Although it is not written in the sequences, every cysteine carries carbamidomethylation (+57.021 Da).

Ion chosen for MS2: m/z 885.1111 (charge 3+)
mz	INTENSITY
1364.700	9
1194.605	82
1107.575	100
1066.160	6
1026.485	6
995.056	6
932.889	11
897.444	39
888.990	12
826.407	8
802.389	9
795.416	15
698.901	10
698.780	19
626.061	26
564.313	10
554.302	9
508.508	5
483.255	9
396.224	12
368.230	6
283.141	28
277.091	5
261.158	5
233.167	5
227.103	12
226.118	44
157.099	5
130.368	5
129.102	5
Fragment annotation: 226.118 -> int(PQ) | 227.103 -> int(PE) | 233.167 -> a2 | 261.158 -> b2 | 283.141 -> int(PQG) | 396.224 -> int(PQGI) | 483.255 -> int(PQGIS) | 554.302 -> y9(2+) | 564.313 -> y4 | 795.416 -> y14(2+) | 826.407 -> y6 | 897.444 -> y7 | 1107.575 -> y9 | 1194.605 -> y10 | 1364.700 -> y12
Likeliest peptide: FIM[+15.9949]DTTLPEPQGISPIAFDFIER, 90%
Chemical formula: C122H185N27O37S; Precursor error: -1.2 ppm; Share of listed intensity explained: 74%; Bond coverage: 8 of 22; Species: Trypanosoma brucei; Order not fixed by the main ion series: F1-I2, M3-E9, P10-Q11, G12-I13, P15-I16, F18-D19, F20-R23

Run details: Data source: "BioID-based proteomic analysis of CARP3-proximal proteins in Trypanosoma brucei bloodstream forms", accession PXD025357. The sample under study is from Trypanosoma brucei. Sample conditions: material: cells; time: bloodstream form. The peptides result from digestion with trypsin. MS instrument: Q Exactive. Fragment peaks have been charge-reduced to 1+ wherever their charge could be determined.